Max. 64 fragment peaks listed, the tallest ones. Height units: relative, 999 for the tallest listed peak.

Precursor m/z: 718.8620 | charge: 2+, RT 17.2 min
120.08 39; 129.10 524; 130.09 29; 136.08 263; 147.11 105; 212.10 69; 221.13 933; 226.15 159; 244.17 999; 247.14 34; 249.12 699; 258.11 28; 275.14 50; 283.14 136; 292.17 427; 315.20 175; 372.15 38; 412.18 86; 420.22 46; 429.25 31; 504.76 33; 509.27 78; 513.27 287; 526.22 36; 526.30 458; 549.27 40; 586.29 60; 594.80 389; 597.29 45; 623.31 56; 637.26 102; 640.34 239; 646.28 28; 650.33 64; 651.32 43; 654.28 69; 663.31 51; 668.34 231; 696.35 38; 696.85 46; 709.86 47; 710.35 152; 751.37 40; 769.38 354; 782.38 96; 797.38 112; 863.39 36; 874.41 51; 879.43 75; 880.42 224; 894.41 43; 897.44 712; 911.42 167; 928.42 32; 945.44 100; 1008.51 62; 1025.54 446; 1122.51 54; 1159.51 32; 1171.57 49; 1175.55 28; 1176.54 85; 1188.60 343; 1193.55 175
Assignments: {"y2": 244.17, "a2": 221.13, "y8": 897.44, "b2": 249.12, "y1-18": 129.10, "y5": 526.30, "y9": 1025.54, "int. YK": 292.17, "y10^2": 594.80, "y7": 769.38, "y10": 1188.60, "y9^2": 513.27, "imm(Y)": 136.08, "y6": 640.34, "b5": 668.34, "y8-17": 880.42, "y3": 315.20, "b10": 1193.55, "b7": 911.42, "y2-18": 226.15, "prec-17^2": 710.35, "int. PNA": 283.14, "b6": 797.38, "y1": 147.11, "b3": 412.18, "b10-17": 1176.54, "y5-17": 509.27, "y8-18": 879.43, "int. NP": 212.10, "b5-18": 650.33, "y9-17": 1008.51, "y10-17^2": 586.29, "y6-17": 623.31, "b9": 1122.51, "y10-17": 1171.57, "prec-18^2": 709.86, "int. YKQ": 420.22, "b10^2": 597.29, "b7-17": 894.41, "int. YKQE": 549.27, "y7-18": 751.37, "imm(F)": 120.08, "int. QEN": 372.15, "y9-17^2": 504.76, "y4": 429.25, "y1-17": 130.09, "int. QE": 258.11, "b10-18": 1175.55}
ID: TFYKQENPNAPK [confident]
Modifications: none | Formula: C65H97N17O20 | Error: -0.1 ppm | Intensity explained: 92% | Bonds covered: 10 of 11 | Residues the ladder does not order: T1-F2

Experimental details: Sample conditions: run type: standard. Ions fragmented via HCD. Material: synthetic peptides.